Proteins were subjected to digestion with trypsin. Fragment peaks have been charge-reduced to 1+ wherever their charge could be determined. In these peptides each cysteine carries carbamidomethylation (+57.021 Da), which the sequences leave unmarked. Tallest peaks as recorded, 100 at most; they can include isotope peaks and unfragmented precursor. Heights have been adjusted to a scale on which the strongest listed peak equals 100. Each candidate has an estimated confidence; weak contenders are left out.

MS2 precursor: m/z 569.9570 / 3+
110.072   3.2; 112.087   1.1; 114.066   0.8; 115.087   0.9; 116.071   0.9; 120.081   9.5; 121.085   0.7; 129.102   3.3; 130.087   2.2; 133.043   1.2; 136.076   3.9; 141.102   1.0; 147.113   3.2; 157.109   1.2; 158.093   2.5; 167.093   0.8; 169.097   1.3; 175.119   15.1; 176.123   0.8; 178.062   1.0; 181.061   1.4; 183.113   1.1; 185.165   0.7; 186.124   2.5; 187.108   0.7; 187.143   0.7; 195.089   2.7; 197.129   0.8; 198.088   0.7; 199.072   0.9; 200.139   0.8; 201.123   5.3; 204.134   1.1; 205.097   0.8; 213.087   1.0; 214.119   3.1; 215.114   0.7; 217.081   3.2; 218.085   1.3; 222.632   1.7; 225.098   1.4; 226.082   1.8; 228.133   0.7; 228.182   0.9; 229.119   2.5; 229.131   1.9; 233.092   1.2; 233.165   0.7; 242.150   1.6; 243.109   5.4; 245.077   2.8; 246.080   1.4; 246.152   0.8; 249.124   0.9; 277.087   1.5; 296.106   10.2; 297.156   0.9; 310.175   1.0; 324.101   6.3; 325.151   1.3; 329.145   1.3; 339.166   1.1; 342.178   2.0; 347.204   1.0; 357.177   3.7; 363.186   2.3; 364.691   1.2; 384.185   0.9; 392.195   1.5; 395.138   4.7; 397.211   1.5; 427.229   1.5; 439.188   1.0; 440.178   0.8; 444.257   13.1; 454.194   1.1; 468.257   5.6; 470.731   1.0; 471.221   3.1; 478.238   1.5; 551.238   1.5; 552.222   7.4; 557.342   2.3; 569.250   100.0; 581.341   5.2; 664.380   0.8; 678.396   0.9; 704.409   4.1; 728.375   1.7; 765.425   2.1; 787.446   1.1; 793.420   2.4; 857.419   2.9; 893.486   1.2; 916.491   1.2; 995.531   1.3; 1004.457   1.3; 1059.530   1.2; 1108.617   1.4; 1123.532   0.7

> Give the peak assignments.
175.12 → y1 +R
347.20 → y3 +AT
444.26 → y4 +P
222.63 → y4²⁺
557.34 → y5 +L
704.41 → y6 +F
468.26 → b4
581.34 → b5 +L
728.38 → b6 +M(ox)
364.69 → b6²⁺
857.42 → b7 +E
1004.46 → b8 +M(ox)
157.11 → y1-H2O
158.09 → y1-NH3
427.23 → y4-NH3
214.12 → y4-NH3²⁺
787.45 → y7-CH4SO
916.49 → y8-CH4SO
120.08 → b2-NH3²⁺
664.38 → b6-CH4SO
793.42 → b7-CH4SO
228.18 → a2
112.09 → imm R-NH3
176.12 → y1 isotope

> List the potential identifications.
1) RVPDLM(ox)EM(ox)FLPATR [99%]

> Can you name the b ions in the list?
b4, b5, b6, b7 and b8.

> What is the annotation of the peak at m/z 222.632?
Peak m/z 222.632 -> y4²⁺: the last 4 residues (PATR), charge 2+.